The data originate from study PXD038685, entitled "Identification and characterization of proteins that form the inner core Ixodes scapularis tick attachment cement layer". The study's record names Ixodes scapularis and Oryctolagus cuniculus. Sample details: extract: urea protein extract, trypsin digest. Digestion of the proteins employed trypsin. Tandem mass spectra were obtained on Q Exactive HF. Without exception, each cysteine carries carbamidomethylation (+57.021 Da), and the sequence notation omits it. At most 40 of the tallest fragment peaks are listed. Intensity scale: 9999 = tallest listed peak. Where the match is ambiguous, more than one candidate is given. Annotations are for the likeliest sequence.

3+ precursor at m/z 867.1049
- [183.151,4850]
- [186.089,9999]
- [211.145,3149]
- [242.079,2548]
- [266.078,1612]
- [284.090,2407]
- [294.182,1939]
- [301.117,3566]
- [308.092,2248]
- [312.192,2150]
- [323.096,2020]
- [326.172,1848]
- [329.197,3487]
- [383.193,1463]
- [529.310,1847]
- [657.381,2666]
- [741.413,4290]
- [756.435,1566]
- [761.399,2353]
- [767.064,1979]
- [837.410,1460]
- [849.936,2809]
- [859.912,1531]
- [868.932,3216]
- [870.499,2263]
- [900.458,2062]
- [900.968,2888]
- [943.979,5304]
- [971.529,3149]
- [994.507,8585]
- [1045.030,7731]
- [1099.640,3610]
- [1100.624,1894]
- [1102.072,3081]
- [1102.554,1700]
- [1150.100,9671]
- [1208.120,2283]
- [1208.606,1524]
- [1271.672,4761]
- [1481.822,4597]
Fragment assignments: 186.089 is b(2)+ | 1150.100 is y(22)++ | 994.507 is y(19)++ | 1045.030 is y(20)++ | 943.979 is y(18)++ | 183.151 is int(PL-CO) | 1271.672 is y(12)+ | 1481.822 is y(14)+ | 741.413 is y(14)++ | 1099.640 is y(10)+ | 301.117 is b(3)+ | 329.197 is y(3)+ | 211.145 is int(PL) | 971.529 is y(9)+ | 900.968 is y(17)++ isotope | 849.936 is y(16)++ | 657.381 is y(6)+ | 284.090 is b(3)-NH3+ | 870.499 is y(8)+ | 312.192 is int(PLT) | 900.458 is y(17)++ | 767.064 is y(22)+++ | 294.182 is int(PLT-H2O) | 326.172 is int(DPL) | 529.310 is y(5)+ | 756.435 is y(7)+ | 383.193 is int(PIGD)
Leading candidate: NADPLTTSTGCPIGDKTNVQTVGPR
Probability: 99%
PTMs: only the fixed ones
Elemental formula: C107H179N33O40S
Error: +8.5 ppm
Bonds covered: 16 of 24
Taxon: Ixodes scapularis